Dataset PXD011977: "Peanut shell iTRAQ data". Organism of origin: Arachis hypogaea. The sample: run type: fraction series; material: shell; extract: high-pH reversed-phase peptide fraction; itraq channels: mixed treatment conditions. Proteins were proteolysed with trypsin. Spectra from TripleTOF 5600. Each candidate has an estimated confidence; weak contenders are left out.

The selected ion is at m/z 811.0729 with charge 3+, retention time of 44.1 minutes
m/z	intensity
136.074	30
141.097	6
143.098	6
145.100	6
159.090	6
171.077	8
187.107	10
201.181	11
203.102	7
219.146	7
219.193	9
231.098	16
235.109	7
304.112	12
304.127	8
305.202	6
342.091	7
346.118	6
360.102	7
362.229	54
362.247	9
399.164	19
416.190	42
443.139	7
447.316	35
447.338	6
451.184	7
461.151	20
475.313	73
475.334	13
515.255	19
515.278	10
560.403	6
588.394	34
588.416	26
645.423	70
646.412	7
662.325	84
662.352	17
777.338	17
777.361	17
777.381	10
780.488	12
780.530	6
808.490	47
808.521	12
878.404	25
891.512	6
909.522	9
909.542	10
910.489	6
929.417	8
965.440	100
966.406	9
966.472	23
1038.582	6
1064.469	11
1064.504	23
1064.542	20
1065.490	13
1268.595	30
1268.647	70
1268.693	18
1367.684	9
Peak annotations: 416.190 is y4, 515.255 is y5 +V, 662.325 is y6 +F, 777.361 is y7 +D, 878.404 is y8 +T, 965.440 is y9 +S, 1064.504 is y10 +V, 362.229 is b1 +(itraq8)-G, 475.313 is b2 +I, 588.394 is b3 +L, 645.423 is b4 +G, 808.490 is b5 +Y, 909.542 is b6 +T, 1038.582 is b7 +E, 1268.647 is b9 +DD, 1367.684 is b10 +V, 399.164 is y4-NH3, 891.512 is b6-H2O, 447.316 is a2, 560.403 is a3, 187.107 is int VS, 203.102 is int TE-CO, 231.098 is int TE, 304.112 is int STD, 360.102 is int EDD, 451.184 is int GYTE, 461.151 is int TEDD, 136.074 is immonium Y
Matches:
1) (itraq8)-GILGYTEDDVVSTDFVGD(-h2o)SR - likely
2) (itraq8)-GILGYTEDDVVSTDFVGDS(-h2o)R - long shot
Observed mass: 2430.197 Da